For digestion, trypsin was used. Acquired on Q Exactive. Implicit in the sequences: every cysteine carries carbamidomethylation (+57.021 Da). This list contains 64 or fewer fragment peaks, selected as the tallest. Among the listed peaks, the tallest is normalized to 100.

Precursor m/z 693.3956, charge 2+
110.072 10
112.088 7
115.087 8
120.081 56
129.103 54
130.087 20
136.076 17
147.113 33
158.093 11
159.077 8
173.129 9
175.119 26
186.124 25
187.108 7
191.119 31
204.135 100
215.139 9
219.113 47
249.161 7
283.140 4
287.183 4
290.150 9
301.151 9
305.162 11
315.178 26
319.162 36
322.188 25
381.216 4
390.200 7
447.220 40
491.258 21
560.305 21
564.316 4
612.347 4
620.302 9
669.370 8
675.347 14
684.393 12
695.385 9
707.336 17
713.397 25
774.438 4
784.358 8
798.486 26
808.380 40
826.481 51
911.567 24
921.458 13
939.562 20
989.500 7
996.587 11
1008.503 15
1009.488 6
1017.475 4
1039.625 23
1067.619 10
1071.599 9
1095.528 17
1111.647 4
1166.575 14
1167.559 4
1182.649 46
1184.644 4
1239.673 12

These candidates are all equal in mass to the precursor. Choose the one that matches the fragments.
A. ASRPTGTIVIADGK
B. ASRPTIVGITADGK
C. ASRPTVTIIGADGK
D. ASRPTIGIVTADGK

C, ASRPTVTIIGADGK. Matched b and y ions stand at 11 for A, 11 for B, 18 for C and 11 for D.

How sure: 90%
Peaks accounted for: 204.135 is y2, 129.103 is y1-18, 826.481 is b8, 1182.649 is b12, 447.220 is y5, 319.162 is y3, 147.113 is y1, 798.486 is a8, 315.178 is b3, 713.397 is b7, 186.124 is y2-18, 911.567 is a9, 1039.625 is a11, 560.305 is y6, 130.087 is y1-17, 939.562 is b9, 684.393 is precursor-18^2+, 1239.673 is b13, 996.587 is b10, 1067.619 is b11, 301.151 is y3-18, 215.139 is internal TI, 695.385 is b7-18, 1071.599 is y11, 159.077 is b2, 112.088 is imm(R-17), 187.108 is y2-17, 390.200 is y4, 287.183 is a3, 774.438 is y8, 612.347 is b6